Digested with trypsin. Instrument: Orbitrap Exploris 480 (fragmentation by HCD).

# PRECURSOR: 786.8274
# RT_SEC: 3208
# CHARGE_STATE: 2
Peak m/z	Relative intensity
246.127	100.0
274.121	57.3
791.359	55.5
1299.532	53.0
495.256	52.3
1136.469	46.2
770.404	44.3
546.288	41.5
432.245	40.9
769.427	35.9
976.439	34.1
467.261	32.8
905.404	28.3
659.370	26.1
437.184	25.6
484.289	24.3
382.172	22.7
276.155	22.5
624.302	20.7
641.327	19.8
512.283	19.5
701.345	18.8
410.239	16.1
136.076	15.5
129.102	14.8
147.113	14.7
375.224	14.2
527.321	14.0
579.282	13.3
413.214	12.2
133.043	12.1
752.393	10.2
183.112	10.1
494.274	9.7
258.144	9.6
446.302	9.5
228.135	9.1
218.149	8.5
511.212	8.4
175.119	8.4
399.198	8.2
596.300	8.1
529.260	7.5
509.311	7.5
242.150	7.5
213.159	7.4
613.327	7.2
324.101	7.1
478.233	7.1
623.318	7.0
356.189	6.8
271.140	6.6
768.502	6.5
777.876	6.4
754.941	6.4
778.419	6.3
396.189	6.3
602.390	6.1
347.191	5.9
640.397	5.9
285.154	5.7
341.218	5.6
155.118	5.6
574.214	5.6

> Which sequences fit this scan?
C[Carbamidomethyl]LYC[Carbamidomethyl]ANPDTMEAK (0.99)

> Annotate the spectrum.
147.113,y1
218.149,y2
347.191,y3
478.233,y4
579.282,y5
791.359,y7
905.404,y8
976.439,y9
1136.469,y10
1299.532,y11
274.121,b2
437.184,b3
129.102,y1-H2O
133.043,a1
246.127,a2
324.101,YC[Carbamidomethyl] internal
574.214,PDTME internal
136.076,imm Y

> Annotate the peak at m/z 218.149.
The ion at m/z 218.149 is y2, corresponding to the last 2 residues (AK), charge 1+.